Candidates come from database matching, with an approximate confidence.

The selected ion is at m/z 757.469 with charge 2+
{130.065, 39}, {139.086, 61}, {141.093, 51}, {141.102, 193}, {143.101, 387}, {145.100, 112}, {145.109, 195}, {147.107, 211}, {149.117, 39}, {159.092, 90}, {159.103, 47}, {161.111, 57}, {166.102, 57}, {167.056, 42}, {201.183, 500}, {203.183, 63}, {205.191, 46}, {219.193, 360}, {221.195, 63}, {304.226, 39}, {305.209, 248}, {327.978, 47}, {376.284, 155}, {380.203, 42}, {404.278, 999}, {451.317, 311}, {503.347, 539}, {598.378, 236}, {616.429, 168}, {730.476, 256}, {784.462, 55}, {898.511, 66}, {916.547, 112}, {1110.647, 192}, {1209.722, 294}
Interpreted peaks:
- 451.32: y1+
- 598.38: y2+
- 784.46: y3+
- 898.51: y4+
- 1110.65: y6+
- 404.28: b1+
- 503.35: b2+
- 616.43: b3+
- 730.48: b4+
- 916.55: b5+
- 376.28: a1+
- 159.09: imm. W
- 305.21: tag ion
Top hit: [+304.2054]-VVINWFK[+304.2054]
Estimated confidence: 98%
Calculated monoisotopic mass: 1512.9278 Da; Explained intensity: 54%; Bond coverage: 6 of 6; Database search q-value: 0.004; Species: Ctenopharyngodon idella; Residues the ladder does not order: none

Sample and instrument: The peptides come from proteins digested with trypsin. Instrument: Q Exactive.